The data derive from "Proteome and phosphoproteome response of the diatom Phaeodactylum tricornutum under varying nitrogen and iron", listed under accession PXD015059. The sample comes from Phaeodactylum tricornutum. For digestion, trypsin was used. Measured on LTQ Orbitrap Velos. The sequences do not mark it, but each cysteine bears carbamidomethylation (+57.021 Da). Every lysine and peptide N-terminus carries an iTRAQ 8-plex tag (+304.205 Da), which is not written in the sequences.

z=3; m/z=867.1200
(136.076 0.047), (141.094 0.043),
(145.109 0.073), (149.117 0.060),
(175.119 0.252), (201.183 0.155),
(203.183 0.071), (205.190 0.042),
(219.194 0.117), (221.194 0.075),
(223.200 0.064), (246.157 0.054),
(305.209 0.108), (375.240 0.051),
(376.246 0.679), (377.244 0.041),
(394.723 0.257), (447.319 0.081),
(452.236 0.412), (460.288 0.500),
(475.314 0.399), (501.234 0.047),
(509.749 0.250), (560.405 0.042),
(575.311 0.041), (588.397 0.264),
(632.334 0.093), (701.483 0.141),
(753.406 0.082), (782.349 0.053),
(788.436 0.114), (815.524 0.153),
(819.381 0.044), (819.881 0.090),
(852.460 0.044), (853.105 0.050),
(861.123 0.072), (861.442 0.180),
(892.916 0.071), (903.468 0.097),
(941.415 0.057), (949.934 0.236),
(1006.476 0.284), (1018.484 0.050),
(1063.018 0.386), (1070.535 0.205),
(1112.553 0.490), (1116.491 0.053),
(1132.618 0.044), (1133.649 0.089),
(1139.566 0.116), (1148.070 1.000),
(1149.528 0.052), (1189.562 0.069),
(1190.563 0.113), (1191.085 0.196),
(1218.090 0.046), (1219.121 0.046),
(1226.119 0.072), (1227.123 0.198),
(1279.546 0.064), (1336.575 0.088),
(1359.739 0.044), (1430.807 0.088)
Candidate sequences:
- AVLLNFGNLGYDDDRGDLATR	confident, 99%
Precursor error: +1.4 ppm
Intensity explained: 66%
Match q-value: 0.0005
Organism: Phaeodactylum tricornutum
Precursor neutral mass: 2598.338 Da
Stretches of unproven order: G7-N8, L9-D12, L18-T20
Peaks accounted for:
136.076 immonium Y
175.119 y1
376.246 b1
394.723 y7++
447.319 a2
452.236 y8++
460.288 y4
475.314 b2
501.234 y9-NH3++
509.749 y9++
560.405 a3
575.311 y5
588.397 b3
632.334 y6
701.483 b4
782.349 y14-NH3++
788.436 y7
815.524 b5
819.381 y15++
861.123 p-H2O+++
861.442 p-NH3+++
892.916 y16++
903.468 y8
941.415 y17-NH3++
949.934 y17++
1006.476 y18++
1018.484 y9
1063.018 y19++
1070.535 b17++
1112.553 y20++
1116.491 y10-NH3
1133.649 b8
1279.546 y11-NH3
1336.575 y12-NH3